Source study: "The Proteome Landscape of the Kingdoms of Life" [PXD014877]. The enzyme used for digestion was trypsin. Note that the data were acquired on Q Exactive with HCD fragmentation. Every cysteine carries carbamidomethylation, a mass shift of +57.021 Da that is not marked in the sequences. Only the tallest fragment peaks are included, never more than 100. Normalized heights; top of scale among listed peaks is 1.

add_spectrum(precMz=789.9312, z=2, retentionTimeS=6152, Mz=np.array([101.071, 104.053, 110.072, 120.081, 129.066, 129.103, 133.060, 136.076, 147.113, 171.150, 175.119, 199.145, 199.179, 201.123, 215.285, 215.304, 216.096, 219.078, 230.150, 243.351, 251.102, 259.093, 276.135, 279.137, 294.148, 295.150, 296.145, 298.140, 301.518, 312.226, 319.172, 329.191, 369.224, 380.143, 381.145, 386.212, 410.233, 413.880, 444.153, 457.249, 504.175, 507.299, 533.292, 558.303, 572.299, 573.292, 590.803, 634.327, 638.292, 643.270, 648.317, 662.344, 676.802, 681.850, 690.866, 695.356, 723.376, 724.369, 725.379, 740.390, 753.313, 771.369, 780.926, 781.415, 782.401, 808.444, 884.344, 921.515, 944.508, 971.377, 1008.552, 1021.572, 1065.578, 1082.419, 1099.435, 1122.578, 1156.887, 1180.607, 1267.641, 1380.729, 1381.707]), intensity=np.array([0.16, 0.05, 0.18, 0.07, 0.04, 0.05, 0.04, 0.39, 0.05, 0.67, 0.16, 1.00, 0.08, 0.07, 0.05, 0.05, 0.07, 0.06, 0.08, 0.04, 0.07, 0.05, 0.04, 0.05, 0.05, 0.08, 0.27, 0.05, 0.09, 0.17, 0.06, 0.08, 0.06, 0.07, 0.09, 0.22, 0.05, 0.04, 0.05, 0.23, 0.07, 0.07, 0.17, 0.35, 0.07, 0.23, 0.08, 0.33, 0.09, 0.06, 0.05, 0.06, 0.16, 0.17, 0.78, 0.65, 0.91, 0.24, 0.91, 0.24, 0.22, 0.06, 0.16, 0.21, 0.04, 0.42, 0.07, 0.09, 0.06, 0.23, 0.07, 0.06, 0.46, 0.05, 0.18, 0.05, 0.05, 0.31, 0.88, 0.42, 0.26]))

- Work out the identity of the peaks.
  y1+ (175.119), y3+ (329.191), y4+ (386.212), y5+ (457.249), y6+ (558.303), y7+ (695.356), y8+ (808.444), y9+ (921.515), y10+ (1008.552), y11+ (1065.578), y11++ (533.292), y12+ (1180.607), y12++ (590.803), y13+ (1267.641), y13++ (634.327), y14+ (1380.729), y14++ (690.866), y15++ (740.390), b2+ (199.145), b3+ (312.226), b10+ (1021.572), y14-H2O++ (681.850), a2+ (171.150), parent-H2O++ (780.926), parent-NH3++ (781.415), internal AG-CO (101.071), internal AG (129.066), internal LS (201.123), immonium H (110.072)

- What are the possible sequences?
  VVLSDGSLLHTAGPGR
Estimated confidence: high

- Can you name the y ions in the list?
  y1, y3, y4, y5, y6, y7, y8, y9, y10, y11, y12, y13, y14 and y15.

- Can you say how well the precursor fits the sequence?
  Computed m/z 789.9336, giving -3.0 ppm error.